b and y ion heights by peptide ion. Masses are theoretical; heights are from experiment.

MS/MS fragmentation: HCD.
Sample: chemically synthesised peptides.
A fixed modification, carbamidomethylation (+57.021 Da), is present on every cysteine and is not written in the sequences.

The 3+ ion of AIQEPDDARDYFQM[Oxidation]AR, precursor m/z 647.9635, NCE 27
175.12|0.8 <y1>
185.13|14.2 <b2>
313.19|10.6 <b3>
442.23|4.4 <b4>
521.25|2.0 <y4>
551.76|1.4 <y8^2+>
587.28|21.6 <y9^2+>
644.79|9.5 <y10^2+>
668.32|0.8 <y5>
702.30|5.1 <y11^2+>
750.83|100.0 <y12^2+>
815.35|44.3 <y13^2+>
831.38|2.2 <y6>
879.38|71.2 <y14^2+>

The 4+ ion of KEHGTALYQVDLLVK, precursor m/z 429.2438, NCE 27
147.11|26.3 <y1>
246.18|32.5 <y2>
312.66|9.6 <b6^2+>
359.27|25.5 <y3>
369.20|93.3 <b7^2+>
450.73|95.8 <b8^2+>
472.35|30.2 <y4>
514.76|35.0 <b9^2+>
587.38|100.0 <y5>
621.81|11.1 <b11^2+>
624.31|23.5 <b6>
686.44|56.2 <y6>
737.39|58.3 <b7>
900.46|12.8 <b8>

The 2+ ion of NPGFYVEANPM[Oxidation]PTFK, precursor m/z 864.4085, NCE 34
147.11|8.6 <y1>
212.10|91.7 <b2>
269.12|43.3 <b3>
294.18|20.8 <y2>
395.23|6.7 <y3>
416.19|16.0 <b4>
492.28|100.0 <y4>
579.26|8.9 <b5>
639.32|4.2 <y5>
678.32|3.7 <b6>
736.37|44.0 <y6>
807.37|4.0 <b7>
850.41|11.4 <y7>
878.40|5.1 <b8>
921.45|13.9 <y8>
992.45|2.1 <b9>
1050.49|18.2 <y9>
1149.56|11.5 <y10>
1312.62|6.5 <y11>
1459.69|1.1 <y12>
1516.71|1.6 <y13>

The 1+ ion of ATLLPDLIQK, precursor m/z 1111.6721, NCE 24
388.26|6.6 <y3>
399.26|6.7 <b4>
501.34|17.8 <y4>
713.42|100.0 <y6>
724.42|31.9 <b7>
826.50|13.3 <y7>
837.51|41.0 <b8>
939.59|8.1 <y8>
965.57|21.2 <b9>

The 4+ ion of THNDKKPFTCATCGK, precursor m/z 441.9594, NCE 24
204.13|11.7 <y2>
233.11|10.7 <y4^2+>
239.11|15.1 <b2>
268.63|10.6 <y5^2+>
348.64|14.4 <y6^2+>
357.19|12.7 <b9^3+>
362.69|7.9 <b6^2+>
364.16|37.6 <y3>
410.53|68.6 <b10^3+>
433.22|30.6 <y11^3+>
434.21|23.6 <b11^3+>
465.21|100.0 <y4>
467.89|17.5 <b12^3+>
535.27|25.6 <b9^2+>
536.25|69.2 <y5>
555.26|29.5 <y14^3+>
615.29|24.7 <b10^2+>
650.81|24.8 <b11^2+>
696.28|28.0 <y6>

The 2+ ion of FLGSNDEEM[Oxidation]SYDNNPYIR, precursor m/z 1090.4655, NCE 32
175.12|39.6 <y1>
261.16|21.6 <b2>
288.20|16.1 <y2>
318.18|9.9 <b3>
405.21|1.8 <b4>
451.27|11.0 <y3>
519.26|2.3 <b5>
548.32|100.0 <y4>
634.28|4.7 <b6>
662.36|24.7 <y5>
763.33|2.0 <b7>
776.40|40.7 <y6>
891.43|41.6 <y7>
1016.93|1.4 <y17^2+>
1039.40|1.3 <b9>
1054.50|27.8 <y8>
1141.53|49.8 <y9>
1288.56|18.2 <y10>
1417.61|14.4 <y11>
1546.65|6.3 <y12>
1661.67|4.4 <y13>
1775.72|2.1 <y14>
1919.77|2.6 <y16>

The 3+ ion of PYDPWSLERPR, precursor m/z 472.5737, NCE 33
175.12|2.2 <y1>
214.64|0.5 <y3^2+>
261.12|3.3 <b2>
272.17|2.9 <y2>
376.15|5.9 <b3>
379.22|1.7 <y6^2+>
428.27|2.9 <y3>
520.79|100.0 <y8^2+>
557.32|0.8 <y4>
578.30|19.8 <y9^2+>
659.83|21.5 <y10^2+>
670.40|0.8 <y5>
757.43|3.0 <y6>
943.51|1.5 <y7>
1040.56|0.7 <y8>

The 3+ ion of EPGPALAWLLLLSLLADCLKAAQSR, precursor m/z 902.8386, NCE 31
175.12|32.1 <y1>
227.10|9.7 <b2>
262.15|10.1 <y2>
284.12|6.4 <b3>
390.21|12.5 <y3>
461.25|30.8 <y4>
467.25|10.0 <y8^2+>
532.28|53.8 <y5>
560.28|14.9 <y10^2+>
616.82|10.8 <y11^2+>
660.38|34.8 <y6>
673.37|19.4 <y12^2+>
716.88|34.5 <y13^2+>
773.42|37.6 <y14^2+>
829.97|37.9 <y15^2+>
886.51|55.8 <y16^2+>
933.49|42.3 <y8>
935.50|20.4 <b9>
943.05|45.7 <y17^2+>
1036.09|49.6 <y18^2+>
1048.52|62.4 <y9>
1071.61|68.9 <y19^2+>
1119.56|100.0 <y10>
1128.15|28.4 <y20^2+>
1161.67|10.7 <b11>
1212.20|7.8 <y22^2+>
1232.64|73.0 <y11>
1345.73|30.3 <y12>
1432.76|73.5 <y13>
1545.84|34.6 <y14>
1658.93|24.5 <y15>
1772.01|8.3 <y16>

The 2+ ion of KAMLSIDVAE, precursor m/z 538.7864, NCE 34
148.06|100.0 <y1>
200.14|1.9 <b2>
219.10|67.2 <y2>
266.15|0.2 <b5^2+>
318.17|1.8 <y3>
322.69|0.5 <b6^2+>
331.18|5.9 <b3>
380.21|4.6 <b7^2+>
429.74|0.6 <b8^2+>
433.19|0.6 <y4>
444.26|9.7 <b4>
465.26|0.3 <b9^2+>
531.30|6.6 <b5>
546.28|0.7 <y5>
633.31|0.1 <y6>
644.38|5.4 <b6>
746.39|0.6 <y7>
759.41|39.7 <b7>
858.48|19.1 <b8>
877.43|0.3 <y8>
929.51|5.9 <b9>